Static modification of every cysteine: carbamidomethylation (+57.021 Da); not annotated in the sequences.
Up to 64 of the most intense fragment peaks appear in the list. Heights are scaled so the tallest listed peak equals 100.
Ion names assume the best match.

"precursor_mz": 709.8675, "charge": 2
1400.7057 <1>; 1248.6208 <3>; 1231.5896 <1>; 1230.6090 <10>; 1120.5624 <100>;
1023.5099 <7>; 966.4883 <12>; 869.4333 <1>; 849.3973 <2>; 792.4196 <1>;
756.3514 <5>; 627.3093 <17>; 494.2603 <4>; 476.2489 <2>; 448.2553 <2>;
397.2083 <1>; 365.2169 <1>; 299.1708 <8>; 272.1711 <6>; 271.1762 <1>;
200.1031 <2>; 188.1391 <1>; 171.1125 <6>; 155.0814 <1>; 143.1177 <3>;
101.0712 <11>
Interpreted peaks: 1120.56 [y10], 627.31 [y5], 966.49 [y8], 101.07 [immonium Q], 1230.61 [y11-18], 299.17 [b3], 1023.51 [y9], 272.17 [y2], 171.11 [b2], 756.35 [y6], 494.26 [PGPLE internal], 143.12 [a2], 1248.62 [y11], 200.10 [AQ internal], 271.18 [a3], 792.42 [b8], 1231.59 [y11-17], 397.21 [GPLE internal], 869.43 [y7], 155.08 [PG internal], 365.22 [PGPL internal]
Best hit: VAQPGPLEPEEPR
Certainty: 99%
Competing matches: -
Calculated monoisotopic mass: 1417.7201 Da | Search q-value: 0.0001 | Protein's organism: Homo sapiens | Neutral mass: 1417.720 Da | Order not fixed by the main ion series: V1-A2, P9-E11, P12-R13

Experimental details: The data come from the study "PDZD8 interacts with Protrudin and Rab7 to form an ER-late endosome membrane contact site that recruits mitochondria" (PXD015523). Sample origin: Homo sapiens. The sample: strain: HCT116; material: cells; treatment: DSP crosslinking; extract: immunoprecipitation, on-bead tryptic digest. Protease used: trypsin. Note that the instrument was Q Exactive Plus. These are deconvoluted peaks, so an ion of higher charge, the precursor included, can appear at its 1+ m/z.